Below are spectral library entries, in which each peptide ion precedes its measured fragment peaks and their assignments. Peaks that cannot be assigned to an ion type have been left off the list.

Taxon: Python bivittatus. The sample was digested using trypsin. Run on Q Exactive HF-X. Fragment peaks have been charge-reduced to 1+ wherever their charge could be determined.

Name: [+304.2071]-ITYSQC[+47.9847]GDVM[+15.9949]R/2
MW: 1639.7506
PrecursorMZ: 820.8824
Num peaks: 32
112.087 3 Imm-R-NH3
158.092 3 y1-NH3+
175.119 49 y1+
258.156 80 y2-CH4SO+
304.144 4 y2-H2O+
305.128 3 y2-NH3+
305.214 17 intact tag
322.154 83 y2+
357.224 50 y3-CH4SO+
390.303 29 a1+
418.298 100 b1+
421.223 45 y3+
472.251 22 y4-CH4SO+
491.351 2 a2+
501.336 5 b2-H2O+
519.346 43 b2+
529.273 82 y5-CH4SO+
536.250 19 y4+
575.260 4 y5-H2O+
593.271 62 y5+
654.414 9 a3+
664.399 11 b3-H2O+
680.267 4 y6-CH4SO+
682.410 31 b3+
741.446 3 a4+
744.265 6 y6+
751.432 6 b4-H2O+
769.442 24 b4+
869.505 9 a5+
879.490 18 b5-H2O+
895.357 2 y8-CH4SO+
897.500 53 b5+
Certainty: high, 90%